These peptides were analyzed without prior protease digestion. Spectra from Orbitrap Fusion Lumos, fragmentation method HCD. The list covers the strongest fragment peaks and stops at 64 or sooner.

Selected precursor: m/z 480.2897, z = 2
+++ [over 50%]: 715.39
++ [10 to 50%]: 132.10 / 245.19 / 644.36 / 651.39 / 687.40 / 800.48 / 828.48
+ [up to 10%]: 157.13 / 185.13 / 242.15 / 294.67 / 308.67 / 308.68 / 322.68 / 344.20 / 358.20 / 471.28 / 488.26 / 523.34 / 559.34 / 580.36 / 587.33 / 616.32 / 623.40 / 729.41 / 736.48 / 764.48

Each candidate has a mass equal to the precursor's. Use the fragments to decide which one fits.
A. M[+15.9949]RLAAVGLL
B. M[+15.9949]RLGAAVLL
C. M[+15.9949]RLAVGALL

M[+15.9949]RLAVGALL, candidate C. Ion types: b and y; matched: 6 for A, 7 for B and 9 for C.

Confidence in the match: very high
Fragment ions: y1 132.10 | int(LA-CO) 157.13 | int(LA) 185.13 | int(GAL) 242.15 | y2 245.19 | b6^2 322.68 | b7^2 358.20 | parent-H2O^2 471.28 | b4 488.26 | b5-CH4SO 523.34 | a5 559.34 | b6-CH4SO 580.36 | b5 587.33 | b6 644.36 | b7-CH4SO 651.39 | a7 687.40 | b7 715.39 | b8-CH4SO 764.48 | a8 800.48 | b8 828.48